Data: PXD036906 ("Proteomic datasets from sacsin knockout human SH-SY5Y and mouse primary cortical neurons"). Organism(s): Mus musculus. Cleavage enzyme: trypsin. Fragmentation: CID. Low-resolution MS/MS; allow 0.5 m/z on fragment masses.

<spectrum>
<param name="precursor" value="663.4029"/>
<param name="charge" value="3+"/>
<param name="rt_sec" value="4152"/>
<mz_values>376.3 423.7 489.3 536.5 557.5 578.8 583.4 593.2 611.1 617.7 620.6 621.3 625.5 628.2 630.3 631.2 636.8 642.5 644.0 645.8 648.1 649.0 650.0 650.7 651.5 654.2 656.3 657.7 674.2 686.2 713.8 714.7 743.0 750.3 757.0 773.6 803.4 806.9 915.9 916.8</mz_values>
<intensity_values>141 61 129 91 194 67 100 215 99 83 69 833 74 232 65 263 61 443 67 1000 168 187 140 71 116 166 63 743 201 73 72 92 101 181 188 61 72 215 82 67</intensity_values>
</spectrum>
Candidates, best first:
  [TMT6plex]-LRELYPALEGQLK[TMT6plex] (secure, 99%)
Modifications: a TMT 6/10/11-plex tag on the N-terminus and a TMT 6/10/11-plex tag on K13
Elemental formula: C86[13C]8H156N20[15N]2O24
Calculated monoisotopic mass: 1987.1872 Da
Precursor mass error: -0.2 ppm
Source protein: UDP-glucose:glycoprotein glucosyltransferase 1 (Uggt1, Q6P5E4)
Organism: Mus musculus
Precursor neutral mass: 1987.187 Da
Order taken from the database: L1-E3, L4-L8, G10-Q11
Fragment matches: 376.3 is y1 | 489.3 is y2 | 674.2 is y4 | 803.4 is y5 | 628.2 is b3 | 593.2 is b8++ | 750.3 is b11++ | 806.9 is b12++ | 656.3 is y4-H2O | 649.0 is b9-H2O++